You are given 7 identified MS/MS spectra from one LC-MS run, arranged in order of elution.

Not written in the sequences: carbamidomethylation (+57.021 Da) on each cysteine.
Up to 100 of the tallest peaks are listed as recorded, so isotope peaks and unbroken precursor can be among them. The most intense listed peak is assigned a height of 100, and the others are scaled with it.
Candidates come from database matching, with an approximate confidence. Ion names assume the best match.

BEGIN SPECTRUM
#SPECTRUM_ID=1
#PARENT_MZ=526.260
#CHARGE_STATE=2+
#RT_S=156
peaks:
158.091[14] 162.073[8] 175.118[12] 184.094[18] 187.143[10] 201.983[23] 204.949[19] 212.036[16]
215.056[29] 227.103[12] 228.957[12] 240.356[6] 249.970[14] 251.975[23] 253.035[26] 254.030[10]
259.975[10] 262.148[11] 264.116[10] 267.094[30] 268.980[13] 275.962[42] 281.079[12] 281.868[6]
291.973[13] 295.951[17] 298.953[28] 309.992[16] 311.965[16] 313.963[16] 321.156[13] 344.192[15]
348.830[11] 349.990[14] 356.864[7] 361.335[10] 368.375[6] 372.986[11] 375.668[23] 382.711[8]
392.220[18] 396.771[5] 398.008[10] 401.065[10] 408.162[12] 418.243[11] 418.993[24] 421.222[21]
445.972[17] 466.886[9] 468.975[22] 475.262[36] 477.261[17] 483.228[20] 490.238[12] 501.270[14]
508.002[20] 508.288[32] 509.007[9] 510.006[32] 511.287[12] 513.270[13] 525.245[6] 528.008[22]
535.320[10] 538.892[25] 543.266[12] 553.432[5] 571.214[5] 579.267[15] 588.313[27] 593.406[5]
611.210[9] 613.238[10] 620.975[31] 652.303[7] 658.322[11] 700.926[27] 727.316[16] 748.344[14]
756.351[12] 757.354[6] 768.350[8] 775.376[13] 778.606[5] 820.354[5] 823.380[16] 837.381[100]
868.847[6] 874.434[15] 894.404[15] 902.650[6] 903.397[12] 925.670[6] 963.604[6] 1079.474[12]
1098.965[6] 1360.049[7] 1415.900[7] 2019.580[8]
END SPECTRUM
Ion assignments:
y1 +R: 175.118
y4 +TAA: 418.243
y6 +SM[Oxidation]: 652.303
y8 +AN: 837.381
y1-NH3: 158.091
y7-H2O: 748.344
y8-NH3: 820.354
y9-CH4SO: 874.434
a2: 187.143
Putative IDs:
  ITANSM[Oxidation]TAAR (confidence 90%)

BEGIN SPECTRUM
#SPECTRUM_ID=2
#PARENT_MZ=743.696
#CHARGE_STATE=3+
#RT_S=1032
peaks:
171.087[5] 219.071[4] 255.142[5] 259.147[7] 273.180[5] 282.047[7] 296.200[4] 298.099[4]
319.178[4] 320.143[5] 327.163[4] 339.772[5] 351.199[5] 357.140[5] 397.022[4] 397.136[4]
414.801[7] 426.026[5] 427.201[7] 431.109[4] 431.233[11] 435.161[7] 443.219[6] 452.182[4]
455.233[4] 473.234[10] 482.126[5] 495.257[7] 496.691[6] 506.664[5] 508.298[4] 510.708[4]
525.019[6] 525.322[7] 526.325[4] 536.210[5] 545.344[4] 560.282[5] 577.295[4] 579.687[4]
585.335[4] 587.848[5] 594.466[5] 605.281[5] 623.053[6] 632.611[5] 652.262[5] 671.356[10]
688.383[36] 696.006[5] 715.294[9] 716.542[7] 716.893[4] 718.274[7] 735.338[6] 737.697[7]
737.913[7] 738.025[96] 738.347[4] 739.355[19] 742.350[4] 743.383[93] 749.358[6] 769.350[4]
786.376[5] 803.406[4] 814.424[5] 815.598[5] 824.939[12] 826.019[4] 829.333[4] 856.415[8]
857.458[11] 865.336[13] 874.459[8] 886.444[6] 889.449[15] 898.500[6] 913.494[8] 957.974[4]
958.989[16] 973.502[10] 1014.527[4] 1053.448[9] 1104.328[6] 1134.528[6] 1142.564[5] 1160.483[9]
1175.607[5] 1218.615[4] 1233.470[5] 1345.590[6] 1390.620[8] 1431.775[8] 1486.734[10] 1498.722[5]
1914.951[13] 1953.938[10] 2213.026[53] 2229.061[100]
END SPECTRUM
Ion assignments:
y4: 525.322
y5 +Y: 688.383
y6 +D: 803.406
y7 +A: 874.459
y8 +V: 973.502
y14(2+): 824.939
y15(2+) +E: 889.449
y16 +H: 1914.951
y16(2+): 957.974
b4: 452.182
b6 +EA: 652.262
y2-NH3: 255.142
y4-NH3: 508.298
y5-NH3: 671.356
y6-NH3: 786.376
y9-NH3: 1142.564
b3-NH3: 298.099
b4-NH3: 435.161
b10-NH3: 1053.448
precursor-H2O(3+): 737.697
precursor-NH3(3+): 738.025
precursor: 2229.061
y4 M+1: 526.325
Putative IDs:
  QGEHEAFTLGWVADYPRPR (confidence 99%)

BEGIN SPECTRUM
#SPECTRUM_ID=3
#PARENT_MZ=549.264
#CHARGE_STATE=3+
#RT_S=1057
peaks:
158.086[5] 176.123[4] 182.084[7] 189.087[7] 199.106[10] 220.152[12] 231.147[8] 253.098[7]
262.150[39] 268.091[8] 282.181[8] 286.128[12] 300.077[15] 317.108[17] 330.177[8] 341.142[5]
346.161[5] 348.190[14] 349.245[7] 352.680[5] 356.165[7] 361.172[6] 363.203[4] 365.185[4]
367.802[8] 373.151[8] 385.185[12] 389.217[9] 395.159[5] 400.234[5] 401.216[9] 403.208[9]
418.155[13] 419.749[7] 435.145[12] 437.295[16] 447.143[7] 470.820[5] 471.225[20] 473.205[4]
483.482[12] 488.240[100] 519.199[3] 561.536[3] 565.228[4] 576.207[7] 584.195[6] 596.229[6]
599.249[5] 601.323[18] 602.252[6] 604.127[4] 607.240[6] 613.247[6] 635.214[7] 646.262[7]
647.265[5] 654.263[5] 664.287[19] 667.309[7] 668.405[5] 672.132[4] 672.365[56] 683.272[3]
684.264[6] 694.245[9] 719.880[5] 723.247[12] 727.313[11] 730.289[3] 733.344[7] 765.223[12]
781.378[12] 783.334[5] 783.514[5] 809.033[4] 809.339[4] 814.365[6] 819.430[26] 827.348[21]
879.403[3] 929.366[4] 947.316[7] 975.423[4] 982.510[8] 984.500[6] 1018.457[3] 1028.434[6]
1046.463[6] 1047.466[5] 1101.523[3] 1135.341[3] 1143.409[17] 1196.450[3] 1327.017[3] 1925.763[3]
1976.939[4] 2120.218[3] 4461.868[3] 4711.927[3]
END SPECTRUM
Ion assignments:
y2 +SR: 262.150
y4 +PE: 488.240
y5 +L: 601.323
y6 +A: 672.365
y7 +F: 819.430
y8 +Y: 982.510
b3 +FVT: 348.190
b6 +SND: 664.287
b7 +Y: 827.348
y4-NH3: 471.225
y7-H2O(2+): 401.216
b3-H2O: 330.177
b7-H2O: 809.339
b9-NH3: 1028.434
int. ALP: 282.181
int. SND: 317.108
int. TSND: 418.155
Putative IDs:
  FVTSNDYFALPESR (confidence 99%)

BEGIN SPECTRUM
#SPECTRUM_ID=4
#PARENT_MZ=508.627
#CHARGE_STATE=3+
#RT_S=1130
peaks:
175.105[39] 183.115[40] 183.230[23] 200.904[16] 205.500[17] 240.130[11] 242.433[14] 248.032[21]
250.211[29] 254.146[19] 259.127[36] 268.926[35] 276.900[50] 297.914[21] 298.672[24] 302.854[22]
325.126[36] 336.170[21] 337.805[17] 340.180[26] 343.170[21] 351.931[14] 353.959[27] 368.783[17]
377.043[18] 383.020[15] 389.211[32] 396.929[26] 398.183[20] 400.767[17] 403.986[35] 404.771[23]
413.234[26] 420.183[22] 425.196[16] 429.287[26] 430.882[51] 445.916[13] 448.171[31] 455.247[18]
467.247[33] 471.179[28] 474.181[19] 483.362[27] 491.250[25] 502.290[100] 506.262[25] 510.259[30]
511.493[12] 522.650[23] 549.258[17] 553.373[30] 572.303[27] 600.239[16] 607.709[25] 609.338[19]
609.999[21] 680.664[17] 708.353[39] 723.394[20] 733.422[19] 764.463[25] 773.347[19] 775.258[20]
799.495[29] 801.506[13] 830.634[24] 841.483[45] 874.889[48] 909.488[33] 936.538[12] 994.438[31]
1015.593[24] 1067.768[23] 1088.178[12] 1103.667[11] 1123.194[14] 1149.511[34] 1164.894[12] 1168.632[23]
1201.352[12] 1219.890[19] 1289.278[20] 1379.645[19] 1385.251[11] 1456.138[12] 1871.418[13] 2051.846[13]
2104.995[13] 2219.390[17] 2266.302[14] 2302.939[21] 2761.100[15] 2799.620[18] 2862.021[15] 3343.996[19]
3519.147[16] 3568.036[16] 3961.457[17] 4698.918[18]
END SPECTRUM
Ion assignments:
y4: 389.211
y5 +L: 502.290
y8 +LAI: 799.495
b9: 909.488
b2-H2O: 183.115
b3-H2O: 254.146
b7-NH3: 708.353
Putative IDs:
  LSALNPELAILGGQK (confidence 90%)

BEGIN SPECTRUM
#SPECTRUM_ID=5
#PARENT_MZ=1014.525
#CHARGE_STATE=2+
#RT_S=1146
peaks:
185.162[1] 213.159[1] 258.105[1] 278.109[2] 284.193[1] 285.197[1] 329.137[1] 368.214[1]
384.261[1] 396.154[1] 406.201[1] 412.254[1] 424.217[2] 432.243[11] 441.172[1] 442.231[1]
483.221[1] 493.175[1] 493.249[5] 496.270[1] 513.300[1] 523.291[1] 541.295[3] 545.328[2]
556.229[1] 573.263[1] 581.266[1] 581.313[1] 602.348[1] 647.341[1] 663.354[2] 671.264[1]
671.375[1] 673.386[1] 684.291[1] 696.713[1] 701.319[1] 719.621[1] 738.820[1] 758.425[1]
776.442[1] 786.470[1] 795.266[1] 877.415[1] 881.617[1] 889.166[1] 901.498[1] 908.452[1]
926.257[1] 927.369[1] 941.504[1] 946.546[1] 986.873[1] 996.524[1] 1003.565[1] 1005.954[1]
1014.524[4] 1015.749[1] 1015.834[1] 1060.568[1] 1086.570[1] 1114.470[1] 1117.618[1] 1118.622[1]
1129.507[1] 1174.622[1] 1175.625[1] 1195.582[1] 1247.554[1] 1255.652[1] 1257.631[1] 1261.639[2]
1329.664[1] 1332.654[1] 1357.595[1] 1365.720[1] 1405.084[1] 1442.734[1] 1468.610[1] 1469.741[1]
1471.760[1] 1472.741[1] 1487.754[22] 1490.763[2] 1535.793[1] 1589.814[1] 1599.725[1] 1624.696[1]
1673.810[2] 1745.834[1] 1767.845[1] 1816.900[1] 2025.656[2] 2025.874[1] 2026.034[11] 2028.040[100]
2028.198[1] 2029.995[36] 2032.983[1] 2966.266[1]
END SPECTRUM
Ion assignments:
y5: 493.249
y7 +GI: 663.354
y8 +L: 776.442
y10 +GL: 946.546
y11 +G: 1003.565
y14 +GGG: 1174.622
y17 +PES: 1487.754
y19 +GE: 1673.810
y21(2+) +AA: 908.452
b2 +VL: 213.159
b3 +A: 284.193
b5 +AG: 412.254
b6 +E: 541.295
b18: 1535.793
y17-H2O: 1469.741
a2: 185.162
a5: 384.261
a6: 513.300
precursor(2+): 1014.524
precursor: 2028.040
y14 M+1: 1175.625
Putative IDs:
  VLAAGEPESGGGGGLLGIGGFGR (confidence 90%)
Probable co-eluting peptide: YNYFLNENADLAGIPTSK, 2+, precursor 1015.49. Ions: y4 432.243, b3 441.172, y5 545.328, y6 602.348, y7 673.386, y8 786.470, y9 901.498, y11 1086.570, y13 1329.664, b11 1357.595, y14 1442.734, y15 1589.814

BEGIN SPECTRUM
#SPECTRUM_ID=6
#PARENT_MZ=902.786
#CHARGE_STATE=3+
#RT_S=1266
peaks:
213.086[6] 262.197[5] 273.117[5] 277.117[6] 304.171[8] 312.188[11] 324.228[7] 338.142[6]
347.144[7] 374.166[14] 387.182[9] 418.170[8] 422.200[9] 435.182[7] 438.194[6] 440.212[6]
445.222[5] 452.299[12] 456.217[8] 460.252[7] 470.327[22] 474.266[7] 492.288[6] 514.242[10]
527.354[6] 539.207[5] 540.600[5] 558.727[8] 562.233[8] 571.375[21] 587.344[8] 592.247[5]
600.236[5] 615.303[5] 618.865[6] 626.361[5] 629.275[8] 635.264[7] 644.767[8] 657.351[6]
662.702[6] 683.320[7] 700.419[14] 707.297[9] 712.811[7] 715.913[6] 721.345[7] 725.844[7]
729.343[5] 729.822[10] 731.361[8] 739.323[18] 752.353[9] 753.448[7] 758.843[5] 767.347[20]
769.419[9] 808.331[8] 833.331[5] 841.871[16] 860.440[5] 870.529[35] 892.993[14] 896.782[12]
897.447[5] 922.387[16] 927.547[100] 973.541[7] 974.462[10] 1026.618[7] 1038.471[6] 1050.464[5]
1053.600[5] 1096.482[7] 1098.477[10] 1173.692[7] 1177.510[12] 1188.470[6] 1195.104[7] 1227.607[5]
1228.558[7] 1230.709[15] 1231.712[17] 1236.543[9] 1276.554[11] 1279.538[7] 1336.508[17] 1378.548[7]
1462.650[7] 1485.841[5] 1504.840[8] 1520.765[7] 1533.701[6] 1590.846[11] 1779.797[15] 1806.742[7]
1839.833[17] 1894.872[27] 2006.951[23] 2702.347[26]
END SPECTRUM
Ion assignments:
y4: 470.327
y5 +T: 571.375
y6 +E: 700.419
y8 +GI: 870.529
y9 +G: 927.547
y10 +V: 1026.618
y11 +F: 1173.692
y11(2+): 587.344
y12 +G: 1230.709
y14(2+) +TV: 715.913
y18(2+): 892.993
b2 +EF: 277.117
b4 +SA: 435.182
b8: 707.297
b9 +T: 808.331
b10 +N: 922.387
b14: 1276.554
b17 +TVG: 1533.701
b19 +FV: 1779.797
b22 +GGI: 2006.951
b13-NH3: 1188.470
precursor-H2O(3+): 896.782
int. AGSG: 273.117
int. TPL: 312.188
int. PLI: 324.228
y12 M+1: 1231.712
Putative IDs:
  EFSAGSGATNPDAATVGFVGGIETPLIK (confidence 90%)

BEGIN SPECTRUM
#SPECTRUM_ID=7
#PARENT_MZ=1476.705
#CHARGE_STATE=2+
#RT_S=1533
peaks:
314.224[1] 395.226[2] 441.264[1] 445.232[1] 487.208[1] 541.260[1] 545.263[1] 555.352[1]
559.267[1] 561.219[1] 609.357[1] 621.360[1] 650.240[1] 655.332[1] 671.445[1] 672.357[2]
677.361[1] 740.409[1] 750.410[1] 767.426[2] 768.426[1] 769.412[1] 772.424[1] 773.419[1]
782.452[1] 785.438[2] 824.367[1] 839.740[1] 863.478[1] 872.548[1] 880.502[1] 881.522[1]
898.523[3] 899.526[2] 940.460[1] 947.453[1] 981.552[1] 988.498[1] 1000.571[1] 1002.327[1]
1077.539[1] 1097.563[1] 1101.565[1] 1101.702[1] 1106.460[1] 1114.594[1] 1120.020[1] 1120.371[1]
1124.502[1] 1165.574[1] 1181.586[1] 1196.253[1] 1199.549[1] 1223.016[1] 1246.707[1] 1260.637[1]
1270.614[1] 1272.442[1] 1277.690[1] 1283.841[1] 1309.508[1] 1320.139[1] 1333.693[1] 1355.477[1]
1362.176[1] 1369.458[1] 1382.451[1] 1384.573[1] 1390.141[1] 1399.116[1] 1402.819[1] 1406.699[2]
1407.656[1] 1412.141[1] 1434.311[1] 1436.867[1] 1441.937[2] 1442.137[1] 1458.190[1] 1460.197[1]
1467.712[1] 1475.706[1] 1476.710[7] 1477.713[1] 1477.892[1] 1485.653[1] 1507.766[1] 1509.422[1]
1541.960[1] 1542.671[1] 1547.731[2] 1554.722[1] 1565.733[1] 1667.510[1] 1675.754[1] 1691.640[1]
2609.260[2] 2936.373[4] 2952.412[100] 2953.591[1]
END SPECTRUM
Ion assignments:
y3 +TFK: 395.226
y5 +TL: 609.357
y6 +Y: 772.424
y8 +SE: 988.498
y9 +L: 1101.565
y14: 1675.754
y22: 2609.260
b4: 445.232
b5 +N: 559.267
b6 +L: 672.357
b7 +L: 785.438
b8 +I: 898.523
b10 +TD: 1114.594
b12 +YE: 1406.699
b13 +T: 1507.766
b5-H2O: 541.260
b6-NH3: 655.332
b7-H2O: 767.426
b8-H2O: 880.502
b9-H2O: 981.552
b10-NH3: 1097.563
b11-NH3: 1260.637
precursor-H2O(2+): 1467.712
precursor(2+): 1476.710
precursor: 2952.412
b7-H2O M+1: 768.426
b8 M+1: 899.526
Putative IDs:
  TEITNLLITDYETNDDLSEYTLTFK (confidence 90%)

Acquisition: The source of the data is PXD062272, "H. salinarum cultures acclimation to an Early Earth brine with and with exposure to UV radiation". This one is from Halobacterium salinarum NRC-1. The study tests whether acclimation of Halobacterium salinarum to Early Earth and Mars analogue brines changes cell envelope composition and affects how well envelope proteins survive UV irradiation in brine. Cell envelope extracts from control and brine-acclimated cultures were incubated in a chaotropic brine (E2), with or without UV exposure, and their proteins were profiled by LC-MS/MS. Cell envelopes isolated by ultracentrifugation and sucrose gradient; proteins isolated by methanol/chloroform/water extraction, then reduced, alkylated, trypsin-digested and C18-desalted; reversed-phase UHPLC on ESI-Q-TOF (maXis II), positive mode, data-dependent MS/MS. Recorded for this sample: strain: NRC-1; material: cell envelope extract; extract: cell envelope proteins, tryptic digest. Proteins were proteolysed with trypsin. Data acquired on maXis.